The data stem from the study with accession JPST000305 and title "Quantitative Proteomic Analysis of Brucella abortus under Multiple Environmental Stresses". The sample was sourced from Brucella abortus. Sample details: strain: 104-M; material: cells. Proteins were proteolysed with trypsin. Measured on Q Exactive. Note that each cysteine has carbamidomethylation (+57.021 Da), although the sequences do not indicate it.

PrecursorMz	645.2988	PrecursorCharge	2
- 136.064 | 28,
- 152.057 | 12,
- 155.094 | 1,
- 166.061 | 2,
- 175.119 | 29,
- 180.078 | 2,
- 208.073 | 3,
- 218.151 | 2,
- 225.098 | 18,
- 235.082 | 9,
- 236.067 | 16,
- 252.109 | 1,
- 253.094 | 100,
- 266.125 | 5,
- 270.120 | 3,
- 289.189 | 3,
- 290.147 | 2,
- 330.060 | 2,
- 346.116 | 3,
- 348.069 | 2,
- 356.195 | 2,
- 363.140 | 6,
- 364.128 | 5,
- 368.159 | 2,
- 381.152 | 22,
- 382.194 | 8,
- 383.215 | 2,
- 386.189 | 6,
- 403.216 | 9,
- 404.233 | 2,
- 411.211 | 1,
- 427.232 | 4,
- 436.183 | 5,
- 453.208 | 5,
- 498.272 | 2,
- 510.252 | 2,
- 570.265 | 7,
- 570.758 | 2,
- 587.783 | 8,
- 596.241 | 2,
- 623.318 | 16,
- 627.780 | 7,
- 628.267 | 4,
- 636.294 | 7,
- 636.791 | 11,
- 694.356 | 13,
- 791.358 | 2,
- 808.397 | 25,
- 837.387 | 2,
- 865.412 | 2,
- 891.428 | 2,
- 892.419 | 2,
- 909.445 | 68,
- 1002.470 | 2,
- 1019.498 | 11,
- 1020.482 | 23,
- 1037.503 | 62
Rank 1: DHQTNAGIYDR
Certainty: 99%
Close rivals: none found
Chemical formula: C53H80N18O20; Monoisotopic mass: 1288.5796 Da; Error: +2.6 ppm; Share of listed intensity explained: 77%; Bonds covered: 9 of 10; Source protein: Lysine--tRNA ligase (lysS, Q578R8); Position in protein: 268-278; Protein's organism: Brucella abortus; Neutral mass: 1288.583 Da
Matched peaks: 175.12 = y1, 225.10 = a2, 235.08 = b2-H2O, 253.09 = b2, 266.13 = int HQ, 290.15 = y2, 356.20 = int NAGI, 363.14 = b3-H2O, 364.13 = b3-NH3, 381.15 = b3, 436.18 = y3-NH3, 453.21 = y3, 510.25 = y9-H2O++, 587.78 = y10++, 596.24 = b5, 623.32 = y5, 636.29 = precursor-H2O++, 636.79 = precursor-NH3++, 694.36 = y6, 808.40 = y7, 837.39 = b8, 891.43 = y8-H2O, 892.42 = y8-NH3, 909.45 = y8, 1019.50 = y9-H2O, 1020.48 = y9-NH3, 1037.50 = y9